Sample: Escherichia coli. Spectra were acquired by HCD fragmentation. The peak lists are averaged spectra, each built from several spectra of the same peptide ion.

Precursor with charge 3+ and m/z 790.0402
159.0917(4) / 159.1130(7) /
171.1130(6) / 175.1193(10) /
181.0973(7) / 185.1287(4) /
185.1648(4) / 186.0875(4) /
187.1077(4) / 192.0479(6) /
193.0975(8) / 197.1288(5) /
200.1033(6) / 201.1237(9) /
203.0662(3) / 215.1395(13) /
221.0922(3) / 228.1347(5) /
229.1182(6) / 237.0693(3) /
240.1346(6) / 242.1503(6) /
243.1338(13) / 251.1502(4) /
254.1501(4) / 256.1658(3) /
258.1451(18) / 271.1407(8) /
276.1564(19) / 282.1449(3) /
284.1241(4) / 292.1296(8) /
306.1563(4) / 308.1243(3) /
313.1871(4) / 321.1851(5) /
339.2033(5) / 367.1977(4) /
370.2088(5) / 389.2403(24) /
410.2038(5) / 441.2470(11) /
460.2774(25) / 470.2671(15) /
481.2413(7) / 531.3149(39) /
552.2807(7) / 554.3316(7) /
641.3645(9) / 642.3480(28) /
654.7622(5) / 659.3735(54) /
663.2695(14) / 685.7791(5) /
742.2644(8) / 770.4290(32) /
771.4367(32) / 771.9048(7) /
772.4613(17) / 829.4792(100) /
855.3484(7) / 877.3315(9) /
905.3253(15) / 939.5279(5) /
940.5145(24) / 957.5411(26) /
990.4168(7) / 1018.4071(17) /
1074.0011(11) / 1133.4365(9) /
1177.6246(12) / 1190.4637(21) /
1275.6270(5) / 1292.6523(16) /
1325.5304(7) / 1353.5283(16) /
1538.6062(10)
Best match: YC(cam)DSVVCHINGYQGIQAALEK, 99%
Mods: carbamidomethylation on C2
Calculated mass: 2367.0988 Da
Bonds covered: 9 of 20
From protein: NADH-quinone oxidoreductase subunit E (nuoE, P0AFD1)
Species: Escherichia coli
Ion assignments:
| m/z | ion |
|---|---|
| 159.11 | int SV-CO |
| 171.11 | int GI |
| 185.13 | int AL |
| 186.09 | int QG |
| 187.11 | int SV |
| 193.10 | int GY-CO |
| 200.10 | int QA |
| 203.07 | int DS |
| 215.14 | int LE-CO |
| 221.09 | int GY |
| 228.13 | int IN |
| 242.15 | int IQ |
| 243.13 | int LE |
| 251.15 | int HI |
| 256.17 | int AAL |
| 258.15 | y2-H2O |
| 271.14 | int QAA |
| 276.16 | y2 |
| 292.13 | int YQ |
| 313.19 | int IQA |
| 321.19 | y6-H2O²⁺ |
| 370.21 | int GIQA |
| 389.24 | y3 |
| 460.28 | y4 |
| 470.27 | y9-H2O²⁺ |
| 531.31 | y5 |
| 641.36 | y6-H2O |
| 642.35 | y6-NH3 |
| 659.37 | y6 |
| 772.46 | y7 |
| 829.48 | y8 |
| 939.53 | y9-H2O |
| 940.51 | y9-NH3 |
| 957.54 | y9 |
| 1177.62 | y11 |